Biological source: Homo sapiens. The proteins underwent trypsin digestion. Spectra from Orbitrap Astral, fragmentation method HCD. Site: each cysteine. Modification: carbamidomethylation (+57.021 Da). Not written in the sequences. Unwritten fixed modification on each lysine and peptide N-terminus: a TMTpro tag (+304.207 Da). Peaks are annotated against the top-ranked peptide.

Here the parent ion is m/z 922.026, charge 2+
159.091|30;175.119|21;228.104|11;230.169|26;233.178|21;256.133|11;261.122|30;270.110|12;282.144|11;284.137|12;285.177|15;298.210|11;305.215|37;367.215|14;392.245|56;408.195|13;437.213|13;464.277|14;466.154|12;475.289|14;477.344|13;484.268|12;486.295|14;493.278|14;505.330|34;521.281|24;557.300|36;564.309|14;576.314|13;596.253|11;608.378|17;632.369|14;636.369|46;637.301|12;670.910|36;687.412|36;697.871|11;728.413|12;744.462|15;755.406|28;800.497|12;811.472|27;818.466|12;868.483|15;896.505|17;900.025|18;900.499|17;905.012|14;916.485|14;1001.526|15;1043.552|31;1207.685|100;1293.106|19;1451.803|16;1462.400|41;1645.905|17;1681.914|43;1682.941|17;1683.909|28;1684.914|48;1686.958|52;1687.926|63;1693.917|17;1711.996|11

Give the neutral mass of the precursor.
Mass (neutral) 1842.037 Da, computed as (m/z − 1.00728) × 2.

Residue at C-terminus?
That is arginine (R).

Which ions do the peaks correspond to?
{"175.119": "y_1 +R", "687.412": "y_6", "800.497": "y_7 +L", "1207.685": "y_10 +PYF", "1451.803": "y_12 +LM", "392.245": "b_1 +S", "505.330": "b_2 +L", "636.369": "b_3 +M", "1043.552": "b_6 +PYF", "557.300": "y_5-NH3", "608.378": "a_3", "475.289": "int(FLLT)", "305.215": "intact tag"}

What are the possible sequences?
SLMPYFLLTQAVR
Probability: 0.99

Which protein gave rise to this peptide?
26S proteasome non-ATPase regulatory subunit 3 (PSMD3, O43242), residues 356 to 368.

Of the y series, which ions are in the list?
y1, y6, y7, y10 and y12.

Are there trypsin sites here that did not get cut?
None were missed.